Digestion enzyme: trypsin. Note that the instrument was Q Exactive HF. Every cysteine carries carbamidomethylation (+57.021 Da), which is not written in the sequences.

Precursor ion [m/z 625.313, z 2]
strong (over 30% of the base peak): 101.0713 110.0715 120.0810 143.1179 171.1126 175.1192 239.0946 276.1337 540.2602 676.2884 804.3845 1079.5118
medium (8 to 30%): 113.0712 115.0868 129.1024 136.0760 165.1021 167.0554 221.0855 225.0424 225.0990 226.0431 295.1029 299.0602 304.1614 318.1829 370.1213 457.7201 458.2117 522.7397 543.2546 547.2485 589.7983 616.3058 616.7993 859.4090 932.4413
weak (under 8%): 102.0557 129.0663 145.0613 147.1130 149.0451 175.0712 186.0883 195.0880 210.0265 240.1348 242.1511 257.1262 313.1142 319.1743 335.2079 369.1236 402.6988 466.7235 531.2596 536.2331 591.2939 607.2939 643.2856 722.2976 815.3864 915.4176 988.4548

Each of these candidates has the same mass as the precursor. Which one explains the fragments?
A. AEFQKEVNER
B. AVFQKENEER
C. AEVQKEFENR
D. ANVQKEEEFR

B, namely AVFQKENEER. Ion types: b and y; matched: 3 for A, 13 for B, 2 for C and 3 for D.

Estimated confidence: very strong
Matched peaks: 101.0713 immonium Q | 102.0557 immonium E | 120.0810 immonium F | 143.1179 a2 | 171.1126 b2 | 175.1192 y1 | 276.1337 internal FQ | 304.1614 y2 | 318.1829 b3 | 402.6988 y6²⁺ | 457.7201 y7-H2O²⁺ | 458.2117 y7-NH3²⁺ | 466.7235 y7²⁺ | 531.2596 y8-H2O²⁺ | 540.2602 y8²⁺ | 547.2485 y4 | 589.7983 y9²⁺ | 616.3058 p-H2O²⁺ | 616.7993 p-NH3²⁺ | 676.2884 y5 | 804.3845 y6 | 915.4176 y7-NH3 | 932.4413 y7 | 1079.5118 y8